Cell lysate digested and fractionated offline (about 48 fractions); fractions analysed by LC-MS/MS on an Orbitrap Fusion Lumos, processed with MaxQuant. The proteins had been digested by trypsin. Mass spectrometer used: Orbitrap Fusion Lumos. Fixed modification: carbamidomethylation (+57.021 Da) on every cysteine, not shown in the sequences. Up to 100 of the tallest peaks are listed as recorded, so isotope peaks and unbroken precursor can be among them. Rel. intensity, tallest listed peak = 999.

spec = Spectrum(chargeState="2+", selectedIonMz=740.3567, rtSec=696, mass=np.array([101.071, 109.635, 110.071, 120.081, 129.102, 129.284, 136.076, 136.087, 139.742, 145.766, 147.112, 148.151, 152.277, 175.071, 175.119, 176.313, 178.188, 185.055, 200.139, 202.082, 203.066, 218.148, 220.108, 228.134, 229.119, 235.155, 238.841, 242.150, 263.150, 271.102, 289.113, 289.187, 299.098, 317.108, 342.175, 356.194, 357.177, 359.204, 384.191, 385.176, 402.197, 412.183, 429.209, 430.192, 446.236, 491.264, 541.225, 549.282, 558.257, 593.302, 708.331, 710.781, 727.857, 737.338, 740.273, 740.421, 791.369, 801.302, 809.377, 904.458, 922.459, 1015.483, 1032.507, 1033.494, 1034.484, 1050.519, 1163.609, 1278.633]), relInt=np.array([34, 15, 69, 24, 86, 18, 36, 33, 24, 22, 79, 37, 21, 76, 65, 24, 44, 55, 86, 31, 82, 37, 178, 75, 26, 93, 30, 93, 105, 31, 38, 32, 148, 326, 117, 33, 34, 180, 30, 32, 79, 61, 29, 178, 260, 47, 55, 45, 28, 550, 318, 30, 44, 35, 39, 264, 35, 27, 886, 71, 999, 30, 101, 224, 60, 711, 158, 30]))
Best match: DSNLQLTDFSPSR (0.99)
Mods: none | Elemental formula: C62H98N18O24 | Precursor mass error: -0.9 ppm | Matched intensity: 78% | Cleavages seen: 10 of 12 | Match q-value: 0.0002 | Observed mass: 1478.699 Da | Residues whose order the peaks leave open: D1-S2, P11-S12
Ions assigned:
y1: 175.119
y3: 359.204
y4: 446.236
y5: 593.302
y6: 708.331
y7: 809.377
y8: 922.459
y9: 1050.519
y10: 1163.609
b2: 203.066
b3: 317.108
b4: 430.192
b5: 558.257
b9: 1034.484
y3-NH3: 342.175
y4-NH3: 429.209
y7-H2O: 791.369
y8-H2O: 904.458
y9-H2O: 1032.507
y9-NH3: 1033.494
b2-H2O: 185.055
b3-H2O: 299.098
b4-H2O: 412.183
b5-NH3: 541.225
a2: 175.071
a3: 289.113
a4: 402.197
int NL-CO: 200.139
int SN: 202.082
int NL: 228.134
int LQ: 242.150
int NLQ: 356.194
immonium Q: 101.071
immonium F: 120.081